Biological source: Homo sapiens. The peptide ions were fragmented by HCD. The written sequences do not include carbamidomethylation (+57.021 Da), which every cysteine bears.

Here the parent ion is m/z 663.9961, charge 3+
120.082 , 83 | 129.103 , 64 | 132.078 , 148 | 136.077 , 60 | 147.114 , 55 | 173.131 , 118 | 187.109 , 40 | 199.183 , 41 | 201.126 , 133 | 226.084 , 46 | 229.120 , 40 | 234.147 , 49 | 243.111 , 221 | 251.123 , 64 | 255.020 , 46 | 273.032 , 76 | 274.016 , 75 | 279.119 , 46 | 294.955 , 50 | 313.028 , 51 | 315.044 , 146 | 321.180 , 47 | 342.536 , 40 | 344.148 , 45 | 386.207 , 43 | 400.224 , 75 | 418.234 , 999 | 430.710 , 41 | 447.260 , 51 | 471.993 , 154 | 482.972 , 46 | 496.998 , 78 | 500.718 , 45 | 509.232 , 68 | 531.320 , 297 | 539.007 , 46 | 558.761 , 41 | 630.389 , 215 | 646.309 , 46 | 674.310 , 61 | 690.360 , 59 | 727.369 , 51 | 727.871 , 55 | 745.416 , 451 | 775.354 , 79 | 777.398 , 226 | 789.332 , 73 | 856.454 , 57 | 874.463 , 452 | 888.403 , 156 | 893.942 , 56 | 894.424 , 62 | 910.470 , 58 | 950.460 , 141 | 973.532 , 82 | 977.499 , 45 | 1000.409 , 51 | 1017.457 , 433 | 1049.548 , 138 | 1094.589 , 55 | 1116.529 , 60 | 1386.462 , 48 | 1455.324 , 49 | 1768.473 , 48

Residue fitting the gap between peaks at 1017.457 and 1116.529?
The gap amounts to 99.072; the matching residue is valine (V) at residue mass 99.068.

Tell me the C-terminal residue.
Residue: lysine (K).

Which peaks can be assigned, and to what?
ion	m/z
immonium F	120.08
y1-H2O	129.10
y1	147.11
VE-CO internal	201.13
b2-NH3	226.08
VE internal	229.12
y2	234.15
b2	243.11
y3	321.18
DVE internal	344.15
y4-H2O	400.22
y4	418.23
b8-NH3(2+)	500.72
b8(2+)	509.23
y5	531.32
b9(2+)	558.76
y6	630.39
b5	674.31
y13(2+)	727.37
y13(2+) M+1	727.87
y7	745.42
b6	789.33
y8-H2O	856.45
y8	874.46
b7	888.40
y9	973.53
b8	1017.46
b9	1116.53

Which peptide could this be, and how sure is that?
NQFFHDVEVEDVLPSSK
Reliability: very high, 99%
Next best: none

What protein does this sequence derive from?
Nuclear factor of activated T-cells, cytoplasmic 1 (NFATC1, O95644), residues 133 to 149.

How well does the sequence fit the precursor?
A theoretical m/z of 663.9899 puts the error at +9.3 ppm.